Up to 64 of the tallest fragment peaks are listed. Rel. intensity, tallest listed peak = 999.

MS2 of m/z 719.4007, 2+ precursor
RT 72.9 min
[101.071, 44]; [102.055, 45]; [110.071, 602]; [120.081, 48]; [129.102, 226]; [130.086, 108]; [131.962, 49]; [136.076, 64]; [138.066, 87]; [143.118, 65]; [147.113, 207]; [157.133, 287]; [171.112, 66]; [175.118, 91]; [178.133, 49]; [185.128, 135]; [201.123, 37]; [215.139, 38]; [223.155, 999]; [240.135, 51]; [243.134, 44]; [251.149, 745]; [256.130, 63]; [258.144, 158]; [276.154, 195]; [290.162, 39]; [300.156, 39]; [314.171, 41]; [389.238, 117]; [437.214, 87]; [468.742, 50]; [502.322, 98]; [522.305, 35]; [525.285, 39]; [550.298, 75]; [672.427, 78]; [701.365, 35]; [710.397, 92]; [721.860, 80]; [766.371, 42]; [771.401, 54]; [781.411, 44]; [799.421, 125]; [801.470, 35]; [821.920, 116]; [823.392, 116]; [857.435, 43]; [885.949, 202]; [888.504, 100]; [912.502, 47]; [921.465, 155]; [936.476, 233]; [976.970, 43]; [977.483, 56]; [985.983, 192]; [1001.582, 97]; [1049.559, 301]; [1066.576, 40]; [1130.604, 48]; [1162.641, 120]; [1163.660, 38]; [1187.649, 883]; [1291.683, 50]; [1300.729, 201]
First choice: HIGELSEGLLIEK - 0.99
Formula: C64H108N16O21
Calculated mass: 1436.7875 Da
Precursor error: -0.5 ppm
Bond coverage: 11 of 12
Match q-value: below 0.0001
Explained peaks: immonium E at 102.055; immonium H at 110.071; y1-H2O+ at 129.102; y1-NH3+ at 130.086; IG-CO internal at 143.118; y1+ at 147.113; IG internal at 171.112; LS internal at 201.123; EL-CO internal at 215.139; a2+ at 223.155; EL internal at 243.134; b2+ at 251.149; y2-H2O+ at 258.144; y2+ at 276.154; b3-H2O+ at 290.162; IGE internal at 300.156; y3+ at 389.238; b4+ at 437.214; b9++ at 468.742; y4+ at 502.322; a5+ at 522.305; b10++ at 525.285; b5+ at 550.298; y6+ at 672.427; parent-H2O++ at 710.397; b7+ at 766.371; y7+ at 801.470; b8+ at 823.392; y8+ at 888.504; b9+ at 936.476; y9+ at 1001.582; b10+ at 1049.559; b11+ at 1162.641; y11+ at 1187.649; b12+ at 1291.683; y12+ at 1300.729

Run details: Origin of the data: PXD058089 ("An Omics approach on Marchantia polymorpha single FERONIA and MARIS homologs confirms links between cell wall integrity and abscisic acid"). The sample originates from Marchantia polymorpha. Thalli with rhizoids ground, urea/DTT extraction, chloroform-methanol precipitation, trypsin digest; pooled library SCX StageTip fractionation; EASY-nLC 1200 C18 nanoLC, Q Exactive Plus, data-dependent Top15 HCD. Recorded for this sample: run type: fraction series; material: thallus with rhizoids; pooled conditions: Tak-1, Tak-2, Mpfer-1, Mpmri-1; extract: strong cation exchange fractionation; fraction: SCX fraction 8. The peptides result from digestion with trypsin. Acquisition: HCD on Q Exactive Plus.